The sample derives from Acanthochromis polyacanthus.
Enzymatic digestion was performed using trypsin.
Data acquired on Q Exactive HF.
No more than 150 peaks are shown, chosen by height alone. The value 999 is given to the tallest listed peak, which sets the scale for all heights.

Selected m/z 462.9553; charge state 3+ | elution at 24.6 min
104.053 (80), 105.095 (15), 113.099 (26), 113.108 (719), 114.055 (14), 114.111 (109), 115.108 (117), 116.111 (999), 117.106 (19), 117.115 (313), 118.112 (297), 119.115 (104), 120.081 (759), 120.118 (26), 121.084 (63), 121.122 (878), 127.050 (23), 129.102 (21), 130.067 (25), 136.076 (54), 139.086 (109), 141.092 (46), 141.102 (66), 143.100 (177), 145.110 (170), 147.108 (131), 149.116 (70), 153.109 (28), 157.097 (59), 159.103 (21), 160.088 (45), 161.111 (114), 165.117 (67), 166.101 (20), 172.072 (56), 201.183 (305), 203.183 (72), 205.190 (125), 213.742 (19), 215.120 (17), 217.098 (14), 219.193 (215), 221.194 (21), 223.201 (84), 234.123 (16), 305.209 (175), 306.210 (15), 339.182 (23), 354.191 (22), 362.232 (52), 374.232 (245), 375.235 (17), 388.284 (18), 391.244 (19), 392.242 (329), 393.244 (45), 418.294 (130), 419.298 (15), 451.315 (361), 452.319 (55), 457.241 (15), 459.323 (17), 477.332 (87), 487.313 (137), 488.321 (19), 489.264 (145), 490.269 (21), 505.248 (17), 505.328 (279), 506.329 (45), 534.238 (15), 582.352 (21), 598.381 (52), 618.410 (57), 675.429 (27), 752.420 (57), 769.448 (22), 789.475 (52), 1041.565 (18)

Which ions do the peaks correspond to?
- 451.315: y1
- 598.381: y2
- 769.448: y4
- 392.242: b1
- 505.328: b2
- 618.410: b3
- 675.429: b4
- 789.475: b5
- 752.420: y4-NH3
- 487.313: b2-H2O
- 477.332: a2
- 305.209: cleaved tag
- 113.108: reporter
- 114.111: reporter
- 115.108: reporter
- 116.111: reporter
- 117.106: reporter
- 117.115: reporter
- 118.112: reporter
- 119.115: reporter
- 120.118: reporter
- 121.122: reporter
- 306.210: cleaved tag iso1
- 393.244: b1 iso1
- 452.319: y1 iso1
- 506.329: b2 iso1

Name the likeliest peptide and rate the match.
{"(+304.21)-SILGNFK(+304.21)": 0.99}

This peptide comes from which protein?
Translationally-controlled tumor protein homolog (A0A3Q1GIS5), residues 122 to 128.

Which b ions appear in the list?
b1, b2, b3, b4 and b5.

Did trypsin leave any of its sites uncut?
None present.

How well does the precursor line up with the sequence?
Calculated m/z 462.9570 implies an error of -3.7 ppm.